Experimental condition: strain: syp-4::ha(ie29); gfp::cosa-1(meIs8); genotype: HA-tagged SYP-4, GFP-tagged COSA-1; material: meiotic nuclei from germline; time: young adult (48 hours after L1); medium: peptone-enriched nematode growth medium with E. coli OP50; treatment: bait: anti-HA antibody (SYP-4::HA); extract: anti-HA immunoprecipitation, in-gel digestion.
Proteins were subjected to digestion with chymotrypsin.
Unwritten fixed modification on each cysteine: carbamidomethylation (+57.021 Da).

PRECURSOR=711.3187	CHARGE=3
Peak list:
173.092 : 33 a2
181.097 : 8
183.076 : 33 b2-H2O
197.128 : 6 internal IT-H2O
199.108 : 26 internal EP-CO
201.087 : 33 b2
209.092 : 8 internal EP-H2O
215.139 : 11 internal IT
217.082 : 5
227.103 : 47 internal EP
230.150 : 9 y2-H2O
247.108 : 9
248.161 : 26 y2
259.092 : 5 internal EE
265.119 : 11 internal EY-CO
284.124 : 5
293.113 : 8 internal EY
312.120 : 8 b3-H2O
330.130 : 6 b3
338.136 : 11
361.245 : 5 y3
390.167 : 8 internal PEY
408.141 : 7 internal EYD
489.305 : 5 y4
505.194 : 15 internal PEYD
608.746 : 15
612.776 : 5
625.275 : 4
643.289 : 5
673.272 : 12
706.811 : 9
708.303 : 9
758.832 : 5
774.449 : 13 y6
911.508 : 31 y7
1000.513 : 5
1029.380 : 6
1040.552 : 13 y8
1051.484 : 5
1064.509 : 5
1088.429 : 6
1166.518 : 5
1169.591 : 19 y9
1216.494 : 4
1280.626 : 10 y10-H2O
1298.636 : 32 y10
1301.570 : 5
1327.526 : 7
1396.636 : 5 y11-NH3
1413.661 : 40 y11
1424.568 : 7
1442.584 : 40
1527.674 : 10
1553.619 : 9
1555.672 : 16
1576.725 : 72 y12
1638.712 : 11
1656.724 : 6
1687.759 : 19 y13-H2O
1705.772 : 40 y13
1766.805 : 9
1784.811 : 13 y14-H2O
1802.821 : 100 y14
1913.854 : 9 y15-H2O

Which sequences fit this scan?
EAEPEYDEEEHREQITK
How sure: 99%

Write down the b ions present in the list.
b2 and b3.

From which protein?
Vitellogenin-6 (vit-6, P18948), residues 1084 to 1100.

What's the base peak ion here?
mz=1802.821; ion=y14; description=the last 14 residues (PEYDEEEHREQITK), charge 1+